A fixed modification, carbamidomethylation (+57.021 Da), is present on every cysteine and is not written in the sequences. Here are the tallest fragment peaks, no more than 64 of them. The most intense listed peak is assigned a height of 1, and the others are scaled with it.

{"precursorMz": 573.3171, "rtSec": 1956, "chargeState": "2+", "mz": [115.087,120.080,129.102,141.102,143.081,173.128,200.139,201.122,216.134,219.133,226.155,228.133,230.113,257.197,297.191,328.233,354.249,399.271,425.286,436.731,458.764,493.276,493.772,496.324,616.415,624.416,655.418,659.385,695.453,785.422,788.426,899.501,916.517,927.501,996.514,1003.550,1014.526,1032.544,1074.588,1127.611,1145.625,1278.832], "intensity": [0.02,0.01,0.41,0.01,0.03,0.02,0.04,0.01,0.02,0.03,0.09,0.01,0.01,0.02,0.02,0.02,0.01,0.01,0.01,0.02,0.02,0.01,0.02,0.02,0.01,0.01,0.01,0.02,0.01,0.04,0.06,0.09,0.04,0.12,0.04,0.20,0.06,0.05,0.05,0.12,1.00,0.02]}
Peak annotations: a2 = 115.09; b2 = 143.08; y2-H2O = 201.12; y2 = 219.13; b3 = 230.11; y8^2 = 458.76; y9-H2O^2 = 493.28; y6 = 659.39; y7 = 788.43; y8-NH3 = 899.50; y8 = 916.52; b9 = 927.50; b10-H2O = 996.51; y9 = 1003.55; b10 = 1014.53; y10 = 1074.59; precursor = 1145.63
Rank 1: AASKERNGLSL
Reliability: very strong, 99%
Alternative assignments: nothing close
Formula: C47H84N16O17 | Precursor error: -0.3 ppm | Cleavages seen: 7 of 10 | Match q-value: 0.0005 | Organism: Homo sapiens | Measured neutral mass: 1144.620 Da | Stretches of unproven order: R6-L9

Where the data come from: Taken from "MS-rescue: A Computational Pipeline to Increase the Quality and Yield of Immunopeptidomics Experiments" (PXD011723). Sample organism: Homo sapiens. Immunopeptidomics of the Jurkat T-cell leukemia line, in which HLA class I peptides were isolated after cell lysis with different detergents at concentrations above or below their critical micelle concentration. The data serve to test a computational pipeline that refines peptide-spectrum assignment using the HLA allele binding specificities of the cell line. Sample details: strain: Jurkat; material: cells; health: T-cell acute lymphoblastic leukemia; treatment: lysis with sodium deoxycholate; dose: 0.25% (w/v); extract: HLA class I immunoprecipitation (W6/32); fraction: pooled odd fractions. Protease digestion: not performed. Instrument used: Orbitrap Fusion Lumos.